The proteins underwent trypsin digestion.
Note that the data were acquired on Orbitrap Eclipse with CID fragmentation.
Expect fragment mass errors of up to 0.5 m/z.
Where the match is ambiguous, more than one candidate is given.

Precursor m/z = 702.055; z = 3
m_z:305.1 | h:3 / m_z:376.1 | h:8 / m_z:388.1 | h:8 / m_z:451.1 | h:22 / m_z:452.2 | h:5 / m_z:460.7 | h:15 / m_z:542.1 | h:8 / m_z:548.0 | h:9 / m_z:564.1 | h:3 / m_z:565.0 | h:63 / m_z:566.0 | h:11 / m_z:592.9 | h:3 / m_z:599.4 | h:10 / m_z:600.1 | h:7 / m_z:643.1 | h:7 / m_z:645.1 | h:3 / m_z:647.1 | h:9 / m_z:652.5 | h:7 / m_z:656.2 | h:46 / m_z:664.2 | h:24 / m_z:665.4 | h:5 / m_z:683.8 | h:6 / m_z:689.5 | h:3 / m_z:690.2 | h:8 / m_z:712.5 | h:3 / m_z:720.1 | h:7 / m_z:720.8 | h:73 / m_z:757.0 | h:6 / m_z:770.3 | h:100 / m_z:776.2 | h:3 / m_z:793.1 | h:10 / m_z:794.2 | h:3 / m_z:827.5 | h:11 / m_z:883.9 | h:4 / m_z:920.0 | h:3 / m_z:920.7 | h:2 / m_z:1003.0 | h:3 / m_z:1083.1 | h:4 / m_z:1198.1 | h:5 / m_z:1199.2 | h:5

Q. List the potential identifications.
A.
1. (tmtpro)-APAVNYYDLEVNK(tmtpro) - 99%

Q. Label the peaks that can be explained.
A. 451.1 -> y1, 565.0 -> y2, 664.2 -> y3, 793.1 -> y4, 376.1 -> b1, 643.1 -> b4, 460.7 -> b6++, 542.1 -> b7++, 599.4 -> b8++, 656.2 -> b9++, 720.8 -> b10++, 770.3 -> b11++, 827.5 -> b12++, 548.0 -> y2-NH3, 776.2 -> y4-NH3, 647.1 -> y3-NH3 or b9-H2O++, 452.2 -> y1 isotope, 566.0 -> y2 isotope, 794.2 -> y4 isotope

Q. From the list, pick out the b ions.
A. b1, b4, b6, b7, b8, b9, b10, b11 and b12.